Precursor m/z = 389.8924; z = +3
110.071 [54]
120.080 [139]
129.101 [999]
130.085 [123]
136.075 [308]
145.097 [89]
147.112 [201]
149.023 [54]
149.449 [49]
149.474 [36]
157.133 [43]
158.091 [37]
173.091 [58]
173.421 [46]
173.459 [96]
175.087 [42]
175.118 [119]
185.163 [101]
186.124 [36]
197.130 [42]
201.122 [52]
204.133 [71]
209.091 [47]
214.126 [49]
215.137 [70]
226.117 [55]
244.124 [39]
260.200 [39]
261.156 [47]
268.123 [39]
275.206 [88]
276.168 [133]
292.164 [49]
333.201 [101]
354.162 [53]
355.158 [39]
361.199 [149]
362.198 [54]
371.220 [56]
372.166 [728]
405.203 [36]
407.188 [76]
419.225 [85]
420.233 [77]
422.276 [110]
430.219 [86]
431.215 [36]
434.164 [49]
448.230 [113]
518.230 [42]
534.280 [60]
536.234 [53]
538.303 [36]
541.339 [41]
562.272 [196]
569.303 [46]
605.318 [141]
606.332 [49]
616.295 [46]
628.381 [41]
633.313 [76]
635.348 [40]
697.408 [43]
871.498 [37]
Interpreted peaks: 147.112 (y1 +K), 275.206 (y2 +K), 422.276 (y3 +F), 214.126 (b2 +RG), 361.199 (b3 +F), 448.230 (b4 +S), 562.272 (b5 +N), 633.313 (b6 +A), 129.101 (y1-H2O), 130.085 (y1-NH3), 430.219 (b4-H2O), 616.295 (b6-NH3), 333.201 (a3), 420.233 (a4), 534.280 (a5), 605.318 (a6), 120.080 (imm. F)
Possible identities:
1) RGFSNAIFKK | 99%
Formula: C54H86N16O13
Calculated mass: 1166.6560 Da
Precursor error: -0.6 ppm
Matched intensity: 44%
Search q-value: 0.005
Source protein: Large ribosomal subunit protein uL15 (rplO, Q8RIH5)
Location: 63-72
Taxon: Fusobacterium nucleatum
Measured neutral mass: 1166.655 Da
Residues the ladder does not order: R1-G2

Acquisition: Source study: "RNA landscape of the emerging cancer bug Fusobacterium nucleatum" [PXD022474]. The analysed material came from Fusobacterium nucleatum subsp. nucleatum ATCC 23726. Recorded for this sample: strain: ATCC 23726. Cleavage enzyme: trypsin. These are HCD spectra acquired on Orbitrap Fusion.